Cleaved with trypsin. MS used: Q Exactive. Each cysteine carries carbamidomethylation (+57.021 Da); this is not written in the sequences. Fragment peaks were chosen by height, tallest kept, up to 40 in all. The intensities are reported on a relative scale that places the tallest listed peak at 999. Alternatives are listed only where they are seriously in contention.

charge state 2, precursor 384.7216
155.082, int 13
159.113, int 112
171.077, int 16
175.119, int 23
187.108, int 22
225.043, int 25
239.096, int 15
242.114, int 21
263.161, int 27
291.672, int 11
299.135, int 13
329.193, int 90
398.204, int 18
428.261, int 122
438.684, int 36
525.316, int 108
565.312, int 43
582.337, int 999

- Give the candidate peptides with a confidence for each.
  SVGPVGPR
Confidence in the match: 99%

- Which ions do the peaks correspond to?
  int. GP (155.08), a2 (159.11), y1 (175.12), b2 (187.11), y5++ (263.16), y6++ (291.67), y3 (329.19), y4 (428.26), y5 (525.32), y6-NH3 (565.31), y6 (582.34)

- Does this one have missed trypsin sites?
  The peptide contains none.

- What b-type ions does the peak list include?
  b2.

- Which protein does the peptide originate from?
  Collagen alpha-2(V) chain (COL5A2, P05997), residues 214 to 221; number of other genes with the same peptide: 1.

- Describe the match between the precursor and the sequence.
  We calculate m/z 384.7218, so the error is -0.4 ppm.